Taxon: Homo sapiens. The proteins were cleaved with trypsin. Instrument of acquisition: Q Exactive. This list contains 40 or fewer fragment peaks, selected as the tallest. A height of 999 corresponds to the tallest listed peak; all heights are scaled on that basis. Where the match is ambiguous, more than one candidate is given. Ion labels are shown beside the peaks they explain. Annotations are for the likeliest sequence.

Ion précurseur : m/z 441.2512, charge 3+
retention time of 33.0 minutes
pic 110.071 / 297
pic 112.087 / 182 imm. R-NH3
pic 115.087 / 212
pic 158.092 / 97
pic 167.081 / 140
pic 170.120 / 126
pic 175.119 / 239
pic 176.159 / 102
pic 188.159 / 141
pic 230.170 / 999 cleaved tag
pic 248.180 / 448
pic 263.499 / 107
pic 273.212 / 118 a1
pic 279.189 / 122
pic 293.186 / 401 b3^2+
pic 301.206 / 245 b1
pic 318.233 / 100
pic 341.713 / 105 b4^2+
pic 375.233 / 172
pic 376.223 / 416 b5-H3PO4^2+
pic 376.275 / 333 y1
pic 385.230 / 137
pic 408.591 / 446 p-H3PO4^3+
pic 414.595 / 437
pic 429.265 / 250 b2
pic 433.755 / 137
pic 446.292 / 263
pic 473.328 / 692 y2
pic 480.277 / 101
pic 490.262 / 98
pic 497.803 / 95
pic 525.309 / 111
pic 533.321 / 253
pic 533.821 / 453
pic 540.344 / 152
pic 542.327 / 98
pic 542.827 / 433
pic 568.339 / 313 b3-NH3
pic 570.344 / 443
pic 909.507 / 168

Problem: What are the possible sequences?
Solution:
#1 [TMT6plex]-AQRPS[Phospho]PK[TMT6plex] (prob. 0.99)

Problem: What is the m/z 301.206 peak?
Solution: m/z 301.206: b1, the first residue (A), charge 1+.

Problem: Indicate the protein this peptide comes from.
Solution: Protein capicua homolog (CIC, Q96RK0), residues 2078 to 2084.

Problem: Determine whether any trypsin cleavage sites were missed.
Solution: It has none.

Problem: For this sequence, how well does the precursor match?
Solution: A theoretical m/z of 441.2513 puts the error at -0.2 ppm.